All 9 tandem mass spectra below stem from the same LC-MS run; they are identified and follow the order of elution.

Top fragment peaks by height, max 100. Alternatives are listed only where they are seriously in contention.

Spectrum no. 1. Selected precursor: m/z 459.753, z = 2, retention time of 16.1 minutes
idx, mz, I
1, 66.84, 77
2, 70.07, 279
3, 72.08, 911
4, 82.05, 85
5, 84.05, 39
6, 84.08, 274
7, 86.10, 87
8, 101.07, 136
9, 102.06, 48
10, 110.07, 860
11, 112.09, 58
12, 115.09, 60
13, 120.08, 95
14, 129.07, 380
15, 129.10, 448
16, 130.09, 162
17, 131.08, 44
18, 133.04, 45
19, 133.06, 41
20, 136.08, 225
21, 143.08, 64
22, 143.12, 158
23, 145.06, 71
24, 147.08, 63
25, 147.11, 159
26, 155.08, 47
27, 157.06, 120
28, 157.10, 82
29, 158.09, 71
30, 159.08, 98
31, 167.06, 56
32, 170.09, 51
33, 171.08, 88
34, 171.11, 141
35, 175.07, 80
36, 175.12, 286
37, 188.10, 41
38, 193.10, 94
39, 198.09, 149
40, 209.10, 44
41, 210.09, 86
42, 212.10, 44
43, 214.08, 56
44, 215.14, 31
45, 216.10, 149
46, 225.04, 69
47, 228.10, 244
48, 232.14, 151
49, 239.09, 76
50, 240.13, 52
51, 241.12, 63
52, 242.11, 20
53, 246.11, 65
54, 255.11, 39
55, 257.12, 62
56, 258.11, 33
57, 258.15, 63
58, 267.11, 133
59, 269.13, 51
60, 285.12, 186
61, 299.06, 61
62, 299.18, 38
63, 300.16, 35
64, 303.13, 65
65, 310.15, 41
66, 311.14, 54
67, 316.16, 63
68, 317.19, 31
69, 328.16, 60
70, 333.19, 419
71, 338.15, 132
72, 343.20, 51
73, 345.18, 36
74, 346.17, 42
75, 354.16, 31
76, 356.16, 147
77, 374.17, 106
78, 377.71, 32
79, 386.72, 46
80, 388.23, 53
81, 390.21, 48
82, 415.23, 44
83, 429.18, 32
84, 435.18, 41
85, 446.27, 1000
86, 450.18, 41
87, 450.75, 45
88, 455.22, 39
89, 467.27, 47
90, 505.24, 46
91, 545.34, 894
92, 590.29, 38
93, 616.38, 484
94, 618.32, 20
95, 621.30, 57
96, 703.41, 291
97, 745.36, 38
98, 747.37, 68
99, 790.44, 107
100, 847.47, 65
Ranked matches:
1) AGSSAVITGR (almost certain)
Mods: none | Monoisotopic mass: 917.4930 Da | Matched intensity: 60% | Backbone bonds with an ion: 9 of 9 | Neutral mass: 917.491 Da
Interpreted peaks:
mz,ion
72.08,immonium V
86.10,immonium L/I
101.07,a2
112.09,immonium R-NH3
129.07,b2
131.08,int. SA-CO
143.12,int. AV-CO
145.06,int. GS
147.08,int. SS-CO
157.06,int. SS-H2O
158.09,y1-NH3
159.08,int. SA
171.11,int. AV
175.07,int. SS
175.12,y1
188.10,a3
198.09,b3-H2O
215.14,int. IT
216.10,b3
228.10,int. SSA-H2O
232.14,y2
240.13,int. SAV-H2O
246.11,int. SSA
258.15,int. SAV
285.12,b4-H2O
303.13,b4
316.16,y3-NH3
333.19,y3
343.20,y7-H2O^2+
345.18,int. SSAV
346.17,a5
356.16,b5-H2O
374.17,b5
386.72,y8-H2O^2+
415.23,y9-H2O^2+
446.27,y4
450.75,precursor-H2O^2+
455.22,b6-H2O
545.34,y5
616.38,y6
703.41,y7
790.44,y8
847.47,y9

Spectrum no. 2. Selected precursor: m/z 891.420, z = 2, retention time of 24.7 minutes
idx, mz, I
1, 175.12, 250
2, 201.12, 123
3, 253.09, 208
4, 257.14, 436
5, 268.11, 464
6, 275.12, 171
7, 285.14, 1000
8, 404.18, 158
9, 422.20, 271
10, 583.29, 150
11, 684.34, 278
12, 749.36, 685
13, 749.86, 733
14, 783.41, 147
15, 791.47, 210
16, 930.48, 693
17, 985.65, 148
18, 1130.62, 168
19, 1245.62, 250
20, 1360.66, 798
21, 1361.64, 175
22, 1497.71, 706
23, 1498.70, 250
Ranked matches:
1) FHHDDTVFVTHAAER (almost certain)
Mods: none | Monoisotopic mass: 1780.8281 Da | Matched intensity: 83% | Backbone bonds with an ion: 8 of 14 | Neutral mass: 1780.825 Da
Interpreted peaks:
mz,ion
175.12,y1
201.12,int. TV
253.09,int. HD
257.14,a2
275.12,int. HH
285.14,b2
404.18,b3-H2O
422.20,b3
583.29,y5
684.34,y6
749.36,y13^2+
749.86,y13^2+ 13C
783.41,y7
930.48,y8
1245.62,y11
1360.66,y12
1497.71,y13

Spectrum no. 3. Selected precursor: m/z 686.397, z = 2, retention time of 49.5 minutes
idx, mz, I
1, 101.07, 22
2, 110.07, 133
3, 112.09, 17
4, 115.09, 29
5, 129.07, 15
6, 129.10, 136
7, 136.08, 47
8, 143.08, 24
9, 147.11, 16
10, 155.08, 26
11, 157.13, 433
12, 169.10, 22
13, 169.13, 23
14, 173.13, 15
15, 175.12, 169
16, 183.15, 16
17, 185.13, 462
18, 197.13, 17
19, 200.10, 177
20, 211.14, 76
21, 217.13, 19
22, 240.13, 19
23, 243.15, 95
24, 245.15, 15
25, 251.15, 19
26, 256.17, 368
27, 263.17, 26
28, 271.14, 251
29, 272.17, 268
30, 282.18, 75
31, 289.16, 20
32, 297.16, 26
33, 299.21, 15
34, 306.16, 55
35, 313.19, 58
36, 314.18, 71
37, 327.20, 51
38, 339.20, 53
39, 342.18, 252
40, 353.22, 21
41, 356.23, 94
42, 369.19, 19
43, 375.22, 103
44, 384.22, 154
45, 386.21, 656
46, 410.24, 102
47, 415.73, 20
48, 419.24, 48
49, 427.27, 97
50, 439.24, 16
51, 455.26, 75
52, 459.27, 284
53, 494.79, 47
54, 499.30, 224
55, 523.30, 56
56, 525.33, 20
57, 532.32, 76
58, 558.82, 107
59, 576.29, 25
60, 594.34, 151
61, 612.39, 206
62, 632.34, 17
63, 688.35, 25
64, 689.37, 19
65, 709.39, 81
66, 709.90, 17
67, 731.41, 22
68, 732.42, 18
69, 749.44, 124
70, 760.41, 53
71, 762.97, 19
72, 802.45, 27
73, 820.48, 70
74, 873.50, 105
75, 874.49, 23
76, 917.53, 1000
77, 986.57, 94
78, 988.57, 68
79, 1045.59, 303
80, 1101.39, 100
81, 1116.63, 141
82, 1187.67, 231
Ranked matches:
1) AIAAGAPAHLLPGGR (almost certain)
Mods: none | Monoisotopic mass: 1370.7783 Da | Matched intensity: 81% | Backbone bonds with an ion: 12 of 14 | Neutral mass: 1370.779 Da
Interpreted peaks:
mz,ion
101.07,int. AG-CO
110.07,immonium H
112.09,immonium R-NH3
115.09,int. AA-CO
129.07,int. AG
143.08,int. AA
155.08,int. PG
157.13,a2
169.10,int. AP
175.12,y1
183.15,int. LP-CO
185.13,b2
200.10,int. AAG
211.14,int. LP
240.13,int. APA
251.15,int. HL
256.17,b3
271.14,int. AAGA
289.16,y3
297.16,int. AGAP
299.21,a4
306.16,int. PAH
313.19,int. IAAG
327.20,b4
356.23,a5
369.19,y4-NH3
375.22,y7^2+
384.22,b5
386.21,y4
419.24,int. PAHL
427.27,a6
455.26,b6
459.27,y9^2+
494.79,y10^2+
499.30,y5
523.30,y11^2+
532.32,int. PAHLL
558.82,y12^2+
594.34,y13^2+
612.39,y6
749.44,y7
760.41,b9
820.48,y8
873.50,b10
917.53,y9
986.57,b11
988.57,y10
1045.59,y11
1116.63,y12
1187.67,y13

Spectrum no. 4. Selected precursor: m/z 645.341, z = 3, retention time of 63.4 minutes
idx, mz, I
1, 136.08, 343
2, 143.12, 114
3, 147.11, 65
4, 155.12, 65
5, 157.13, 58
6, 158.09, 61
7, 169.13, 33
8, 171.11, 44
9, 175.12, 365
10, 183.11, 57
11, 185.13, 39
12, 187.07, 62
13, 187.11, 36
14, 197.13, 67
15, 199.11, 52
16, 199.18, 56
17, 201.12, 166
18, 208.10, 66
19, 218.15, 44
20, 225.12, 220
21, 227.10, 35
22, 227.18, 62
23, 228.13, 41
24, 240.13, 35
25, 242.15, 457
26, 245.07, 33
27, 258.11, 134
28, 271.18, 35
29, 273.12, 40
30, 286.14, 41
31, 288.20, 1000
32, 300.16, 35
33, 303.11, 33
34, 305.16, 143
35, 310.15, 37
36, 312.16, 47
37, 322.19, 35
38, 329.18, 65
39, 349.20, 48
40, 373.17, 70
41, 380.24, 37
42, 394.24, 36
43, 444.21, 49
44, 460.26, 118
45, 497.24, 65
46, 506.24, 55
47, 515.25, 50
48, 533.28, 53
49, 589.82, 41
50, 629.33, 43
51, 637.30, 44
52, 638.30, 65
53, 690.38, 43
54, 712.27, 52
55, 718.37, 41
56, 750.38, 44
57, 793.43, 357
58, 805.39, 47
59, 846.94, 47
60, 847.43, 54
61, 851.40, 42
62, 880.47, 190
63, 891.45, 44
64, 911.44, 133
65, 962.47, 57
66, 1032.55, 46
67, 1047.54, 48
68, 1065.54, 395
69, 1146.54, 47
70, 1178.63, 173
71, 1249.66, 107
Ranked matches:
1) LQSGLDAALGQSPHVGDIR (almost certain)
Mods: none | Monoisotopic mass: 1933.0017 Da | Matched intensity: 64% | Backbone bonds with an ion: 11 of 18 | Neutral mass: 1933.001 Da
Interpreted peaks:
mz,ion
143.12,int. GL-CO
157.13,int. AL-CO
158.09,y1-NH3
171.11,int. GL
175.12,y1
185.13,int. AL
187.07,int. DA
225.12,b2-NH3
242.15,b2
258.11,int. DAA
271.18,y2-NH3
273.12,int. QSG
286.14,int. GLD
288.20,y2
300.16,int. LDA
312.16,b3-NH3
329.18,b3
373.17,int. SGLD
460.26,y4
506.24,int. PHVGD
533.28,y10^2+
589.82,y11^2+
718.37,y14^2+
793.43,y7
846.94,y17^2+
880.47,y8
1047.54,y10-H2O
1065.54,y10
1178.63,y11
1249.66,y12

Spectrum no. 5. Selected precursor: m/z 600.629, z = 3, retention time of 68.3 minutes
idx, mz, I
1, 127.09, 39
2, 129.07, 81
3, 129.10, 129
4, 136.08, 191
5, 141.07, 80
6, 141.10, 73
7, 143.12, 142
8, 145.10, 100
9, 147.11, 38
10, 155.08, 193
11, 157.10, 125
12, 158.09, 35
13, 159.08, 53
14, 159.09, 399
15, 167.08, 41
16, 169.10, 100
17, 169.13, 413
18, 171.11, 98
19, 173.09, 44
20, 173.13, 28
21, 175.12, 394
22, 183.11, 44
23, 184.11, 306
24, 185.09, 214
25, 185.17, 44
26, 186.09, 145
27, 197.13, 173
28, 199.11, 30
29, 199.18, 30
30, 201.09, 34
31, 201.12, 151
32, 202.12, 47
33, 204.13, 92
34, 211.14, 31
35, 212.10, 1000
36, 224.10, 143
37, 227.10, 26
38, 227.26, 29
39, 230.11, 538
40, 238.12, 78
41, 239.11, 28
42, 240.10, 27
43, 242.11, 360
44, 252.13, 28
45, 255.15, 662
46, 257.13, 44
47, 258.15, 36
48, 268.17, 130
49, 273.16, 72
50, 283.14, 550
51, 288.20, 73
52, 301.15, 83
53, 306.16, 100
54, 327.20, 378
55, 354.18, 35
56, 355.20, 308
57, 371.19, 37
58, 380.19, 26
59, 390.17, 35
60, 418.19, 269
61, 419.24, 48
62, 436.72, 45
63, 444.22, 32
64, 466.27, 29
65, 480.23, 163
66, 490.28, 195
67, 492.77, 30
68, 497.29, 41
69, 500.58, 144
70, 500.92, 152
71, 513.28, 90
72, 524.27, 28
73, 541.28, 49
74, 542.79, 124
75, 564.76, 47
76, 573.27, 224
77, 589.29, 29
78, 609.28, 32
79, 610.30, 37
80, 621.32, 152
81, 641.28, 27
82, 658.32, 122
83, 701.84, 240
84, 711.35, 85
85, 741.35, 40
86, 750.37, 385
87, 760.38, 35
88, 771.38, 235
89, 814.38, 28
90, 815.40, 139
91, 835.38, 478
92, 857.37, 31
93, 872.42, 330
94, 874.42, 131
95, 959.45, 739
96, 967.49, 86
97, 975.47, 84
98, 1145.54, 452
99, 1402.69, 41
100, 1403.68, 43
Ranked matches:
1) AGTAPSGLWSGGHMAIMR (almost certain)
Mods: none | Monoisotopic mass: 1798.8607 Da | Matched intensity: 60% | Backbone bonds with an ion: 14 of 17 | Neutral mass: 1798.865 Da
Interpreted peaks:
mz,ion
129.07,b2
141.07,int. GT-H2O
141.10,int. AP-CO
143.12,int. GL-CO
145.10,int. TA-CO
155.08,int. TA-H2O
157.10,int. PS-CO
158.09,y1-NH3
159.08,int. GT
159.09,immonium W
167.08,int. PS-H2O
169.10,int. AP
171.11,int. GL
173.09,int. TA
175.12,y1
185.09,int. PS
202.12,a3
212.10,b3-H2O
224.10,int. PSG-H2O
230.11,b3
242.11,int. PSG
258.15,int. SGL
273.16,a4
283.14,b4-H2O
301.15,b4
306.16,y2
355.20,int. PSGL
380.19,b5-H2O
419.24,y3
436.72,y8^2+
444.22,int. SGLW
480.23,y9^2+
490.28,y4
541.28,int. PSGLW
564.76,y10-NH3^2+
573.27,y10^2+
621.32,y5
658.32,y12^2+
701.84,y13^2+
741.35,y6-NH3
750.37,y14^2+
815.40,y7
872.42,y8
959.45,y9
1145.54,y10

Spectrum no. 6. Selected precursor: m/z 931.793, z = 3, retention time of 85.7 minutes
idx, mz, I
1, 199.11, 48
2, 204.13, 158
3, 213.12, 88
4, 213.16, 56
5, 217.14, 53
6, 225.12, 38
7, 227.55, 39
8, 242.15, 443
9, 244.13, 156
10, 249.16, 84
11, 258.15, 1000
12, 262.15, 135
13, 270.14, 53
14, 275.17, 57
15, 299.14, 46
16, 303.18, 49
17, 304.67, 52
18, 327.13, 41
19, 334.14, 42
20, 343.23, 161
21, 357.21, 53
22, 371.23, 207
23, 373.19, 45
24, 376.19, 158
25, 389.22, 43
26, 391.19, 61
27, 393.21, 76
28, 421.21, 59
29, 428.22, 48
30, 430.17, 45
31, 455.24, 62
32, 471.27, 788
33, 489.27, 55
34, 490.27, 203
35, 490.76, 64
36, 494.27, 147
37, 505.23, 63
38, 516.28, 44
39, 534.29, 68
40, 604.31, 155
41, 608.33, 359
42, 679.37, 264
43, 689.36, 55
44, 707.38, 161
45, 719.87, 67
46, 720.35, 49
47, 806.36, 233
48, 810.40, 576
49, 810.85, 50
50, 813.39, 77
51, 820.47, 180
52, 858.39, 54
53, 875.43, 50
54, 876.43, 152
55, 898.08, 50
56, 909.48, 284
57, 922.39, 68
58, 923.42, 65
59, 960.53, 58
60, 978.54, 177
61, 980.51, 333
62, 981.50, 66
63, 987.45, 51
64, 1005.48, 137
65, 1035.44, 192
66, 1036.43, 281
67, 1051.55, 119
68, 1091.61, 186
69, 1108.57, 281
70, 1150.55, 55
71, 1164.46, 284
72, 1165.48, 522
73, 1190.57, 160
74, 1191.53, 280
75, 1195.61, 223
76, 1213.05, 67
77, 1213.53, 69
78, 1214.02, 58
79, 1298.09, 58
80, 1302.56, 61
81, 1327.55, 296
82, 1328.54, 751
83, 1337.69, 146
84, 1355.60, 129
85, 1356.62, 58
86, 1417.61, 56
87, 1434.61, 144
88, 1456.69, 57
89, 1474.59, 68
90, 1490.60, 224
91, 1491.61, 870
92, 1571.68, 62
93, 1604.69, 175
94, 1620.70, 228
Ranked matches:
1) SGVIHGGVISALMDTC(+57.02)SGAAVMAHPAGAR (almost certain)
Mods: carbamidomethylation on C16 | Monoisotopic mass: 2792.3520 Da | Matched intensity: 37% | Backbone bonds with an ion: 21 of 28 | Neutral mass: 2792.357 Da
Interpreted peaks:
mz,ion
242.15,int. AAV
244.13,b3
303.18,y3
304.67,y6^2+
357.21,b4
373.19,int. AAVM
455.24,y9^2+
471.27,y5
490.76,y10^2+
494.27,b5
608.33,b7
679.37,y7
707.38,b8
719.87,b15^2+
810.40,y8
820.47,b9
909.48,y9
960.53,b11-H2O
978.54,b11
980.51,y10
987.45,y20^2+
1051.55,y11
1091.61,b12
1108.57,y12
1150.55,y24^2+
1195.61,y13
1337.69,b14
1456.69,y15
1571.68,y16
Likely also present: TGVIYYENDSDVNESR (2+), giving b3 258.15, y2 262.15, b4 371.23, y3 391.19, y4 505.23, b5 534.29, y5 604.31, y7 806.36, y9 1035.44, y11 1327.55, y12 1490.60

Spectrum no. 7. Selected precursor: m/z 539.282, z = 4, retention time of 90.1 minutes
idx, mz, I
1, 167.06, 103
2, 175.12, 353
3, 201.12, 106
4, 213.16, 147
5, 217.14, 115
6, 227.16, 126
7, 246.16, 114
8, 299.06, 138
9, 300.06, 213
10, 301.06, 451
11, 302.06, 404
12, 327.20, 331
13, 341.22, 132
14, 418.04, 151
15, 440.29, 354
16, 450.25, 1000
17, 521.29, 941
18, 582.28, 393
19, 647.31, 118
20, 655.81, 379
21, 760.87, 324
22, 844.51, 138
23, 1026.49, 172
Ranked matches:
1) ERPEAGASEVHFPLLAGFAR (highly likely)
Mods: none | Monoisotopic mass: 2153.1018 Da | Matched intensity: 57% | Backbone bonds with an ion: 8 of 19 | Neutral mass: 2153.099 Da
Interpreted peaks:
mz,ion
175.12,y1
246.16,y2
450.25,y4
521.29,y5
582.28,b11^2+
655.81,b12^2+
760.87,b14^2+
844.51,y8
1026.49,b10

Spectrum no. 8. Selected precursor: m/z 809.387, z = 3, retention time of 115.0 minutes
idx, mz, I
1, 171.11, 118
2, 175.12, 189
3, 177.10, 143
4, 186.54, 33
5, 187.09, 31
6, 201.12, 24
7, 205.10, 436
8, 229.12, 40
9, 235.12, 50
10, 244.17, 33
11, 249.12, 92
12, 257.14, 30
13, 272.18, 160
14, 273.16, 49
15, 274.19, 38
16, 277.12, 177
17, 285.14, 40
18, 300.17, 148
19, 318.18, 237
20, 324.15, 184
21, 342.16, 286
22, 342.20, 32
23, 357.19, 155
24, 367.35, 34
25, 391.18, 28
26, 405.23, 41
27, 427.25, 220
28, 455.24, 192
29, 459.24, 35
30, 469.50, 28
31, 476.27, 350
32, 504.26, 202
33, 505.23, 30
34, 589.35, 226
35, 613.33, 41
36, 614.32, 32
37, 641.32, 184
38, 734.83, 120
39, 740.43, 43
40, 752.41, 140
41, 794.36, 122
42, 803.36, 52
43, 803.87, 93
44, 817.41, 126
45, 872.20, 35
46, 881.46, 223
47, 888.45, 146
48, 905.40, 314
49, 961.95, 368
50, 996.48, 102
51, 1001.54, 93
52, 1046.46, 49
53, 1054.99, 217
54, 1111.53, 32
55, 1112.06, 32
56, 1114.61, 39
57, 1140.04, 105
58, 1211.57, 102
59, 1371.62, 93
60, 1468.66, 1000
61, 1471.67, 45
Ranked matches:
1) FGLWLGFHPC(+57.02)SQDEYLAMVR (almost certain)
Mods: carbamidomethylation on C10 | Monoisotopic mass: 2425.1347 Da | Matched intensity: 75% | Backbone bonds with an ion: 17 of 19 | Neutral mass: 2425.139 Da
Interpreted peaks:
mz,ion
171.11,int. GL
175.12,y1
177.10,a2
187.09,b2-H2O
205.10,b2
235.12,int. HP
257.14,int. FH-CO
274.19,y2
285.14,int. FH
300.17,b3-H2O
318.18,b3
342.16,int. GFH
357.19,int. GLW
405.23,y3
455.24,int. LGFH
459.24,y4-NH3
476.27,y4
504.26,b4
589.35,y5
734.83,y12^2+
752.41,y6
794.36,y13-H2O^2+
803.36,y13^2+
803.87,y13^2+ 13C
881.46,y7
905.40,y15^2+
961.95,y16^2+
996.48,y8
1046.46,y17-NH3^2+
1054.99,y17^2+
1111.53,y18^2+
1140.04,y19^2+
1211.57,y10
1371.62,y11
1468.66,y12

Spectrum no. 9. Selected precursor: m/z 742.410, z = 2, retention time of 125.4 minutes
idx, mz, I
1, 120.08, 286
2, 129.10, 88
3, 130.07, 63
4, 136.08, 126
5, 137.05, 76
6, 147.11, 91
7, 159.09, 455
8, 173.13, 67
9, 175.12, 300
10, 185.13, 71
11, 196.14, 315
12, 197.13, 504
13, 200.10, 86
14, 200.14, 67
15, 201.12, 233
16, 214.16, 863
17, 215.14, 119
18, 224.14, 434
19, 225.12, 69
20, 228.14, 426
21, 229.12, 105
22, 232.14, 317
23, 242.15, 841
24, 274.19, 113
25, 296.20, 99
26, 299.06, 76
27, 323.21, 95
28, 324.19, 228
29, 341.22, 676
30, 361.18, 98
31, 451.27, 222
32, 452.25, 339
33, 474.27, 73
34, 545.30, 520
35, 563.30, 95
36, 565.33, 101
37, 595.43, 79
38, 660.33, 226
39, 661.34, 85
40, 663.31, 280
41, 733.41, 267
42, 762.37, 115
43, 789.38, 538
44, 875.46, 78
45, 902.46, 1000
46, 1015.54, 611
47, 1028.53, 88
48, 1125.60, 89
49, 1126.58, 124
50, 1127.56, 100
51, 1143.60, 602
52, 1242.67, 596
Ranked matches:
1) QLVQLLEDALEGR (almost certain)
Mods: none | Monoisotopic mass: 1482.8042 Da | Matched intensity: 73% | Backbone bonds with an ion: 11 of 12 | Neutral mass: 1482.805 Da
Interpreted peaks:
mz,ion
175.12,y1
185.13,int. AL
200.14,int. VQ-CO
214.16,a2
224.14,b2-H2O
225.12,b2-NH3
228.14,int. VQ
232.14,y2
242.15,b2
323.21,b3-H2O
324.19,b3-NH3
341.22,b3
361.18,y3
451.27,b4-H2O
452.25,b4-NH3
474.27,y4
545.30,y5
563.30,y10-H2O^2+
565.33,b5-NH3
660.33,y6
733.41,precursor-H2O^2+
789.38,y7
902.46,y8
1015.54,y9
1125.60,y10-H2O
1126.58,y10-NH3
1143.60,y10
1242.67,y11

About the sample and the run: The material is from Paracoccus denitrificans PD1222. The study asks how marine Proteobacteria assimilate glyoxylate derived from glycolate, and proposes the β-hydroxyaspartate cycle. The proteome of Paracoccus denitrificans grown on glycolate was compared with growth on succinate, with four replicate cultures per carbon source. Sample details: strain: PD1222; material: cells; time: mid-exponential phase; extract: SDS lysate, tryptic peptides (SP3). The digesting enzyme was trypsin. The experiment used Q Exactive as its mass spectrometer.